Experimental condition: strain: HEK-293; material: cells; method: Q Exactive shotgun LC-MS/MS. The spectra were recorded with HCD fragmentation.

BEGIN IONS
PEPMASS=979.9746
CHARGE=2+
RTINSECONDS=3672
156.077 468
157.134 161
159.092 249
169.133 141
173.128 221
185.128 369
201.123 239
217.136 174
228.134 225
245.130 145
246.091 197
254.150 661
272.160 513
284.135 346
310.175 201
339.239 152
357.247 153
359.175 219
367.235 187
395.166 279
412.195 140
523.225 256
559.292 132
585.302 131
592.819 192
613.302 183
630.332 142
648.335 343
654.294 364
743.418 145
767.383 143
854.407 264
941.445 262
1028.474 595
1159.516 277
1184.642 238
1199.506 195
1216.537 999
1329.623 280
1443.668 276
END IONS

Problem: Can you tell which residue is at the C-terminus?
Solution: It is histidine (H).

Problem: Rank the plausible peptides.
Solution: LASLMNLGMSSSLNQQGAH
Probability: 0.99

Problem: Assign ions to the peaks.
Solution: y1 at 156.077; a2 at 157.134; int SL-CO at 173.128; b2 at 185.128; int SL at 201.123; int LM-CO at 217.136; int NL at 228.134; int LM at 245.130; int MN at 246.091; b3-H2O at 254.150; b3 at 272.160; y3 at 284.135; int LMN at 359.175; b4-H2O at 367.235; y4-NH3 at 395.166; y4 at 412.195; y5-NH3 at 523.225; b6-NH3 at 613.302; b6 at 630.332; y6 at 654.294; b7 at 743.418; y7 at 767.383; y8 at 854.407; y9 at 941.445; y10 at 1028.474; y11 at 1159.516; y12-NH3 at 1199.506; y12 at 1216.537; y13 at 1329.623; y14 at 1443.668

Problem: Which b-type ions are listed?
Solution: b2, b3, b6 and b7.

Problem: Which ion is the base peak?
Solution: m/z 1216.537 = y12; the last 12 residues (GMSSSLNQQGAH), charge 1+.

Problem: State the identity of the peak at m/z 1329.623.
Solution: Peak m/z 1329.623 -> y13: the last 13 residues (LGMSSSLNQQGAH), charge 1+.

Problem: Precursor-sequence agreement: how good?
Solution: Since the calculated m/z is 979.9748, the error works out to -0.2 ppm.